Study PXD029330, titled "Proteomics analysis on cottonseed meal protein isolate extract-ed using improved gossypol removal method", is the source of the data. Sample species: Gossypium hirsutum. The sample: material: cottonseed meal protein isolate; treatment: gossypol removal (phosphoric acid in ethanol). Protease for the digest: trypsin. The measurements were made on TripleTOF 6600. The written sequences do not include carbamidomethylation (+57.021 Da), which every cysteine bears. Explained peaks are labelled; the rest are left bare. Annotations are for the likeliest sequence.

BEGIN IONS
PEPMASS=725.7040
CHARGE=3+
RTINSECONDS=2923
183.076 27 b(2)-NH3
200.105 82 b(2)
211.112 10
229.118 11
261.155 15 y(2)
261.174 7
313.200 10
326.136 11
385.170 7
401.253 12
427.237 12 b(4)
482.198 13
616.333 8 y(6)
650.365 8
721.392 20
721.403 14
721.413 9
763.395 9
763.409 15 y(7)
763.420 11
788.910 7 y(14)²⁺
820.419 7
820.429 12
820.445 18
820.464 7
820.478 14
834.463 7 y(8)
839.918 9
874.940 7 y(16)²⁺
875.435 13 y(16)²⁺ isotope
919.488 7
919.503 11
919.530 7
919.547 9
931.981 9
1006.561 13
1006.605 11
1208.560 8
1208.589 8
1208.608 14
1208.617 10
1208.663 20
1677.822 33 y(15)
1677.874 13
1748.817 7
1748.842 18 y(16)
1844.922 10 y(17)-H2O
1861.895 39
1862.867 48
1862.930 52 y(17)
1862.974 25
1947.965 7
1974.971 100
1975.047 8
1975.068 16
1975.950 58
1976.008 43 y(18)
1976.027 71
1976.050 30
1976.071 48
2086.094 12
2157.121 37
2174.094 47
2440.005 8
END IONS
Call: AQLNATLNHYNTAFGNAINK
Estimated confidence: 90%
Elemental formula: C95H147N29O30 | Calculated mass: 2174.0869 Da | Precursor error: +1.5 ppm | Share of listed intensity explained: 28% | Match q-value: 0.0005 | Neutral mass: 2174.090 Da | Residues the ladder does not order: A1-Q2, L7-T12, G15-I18, N19-K20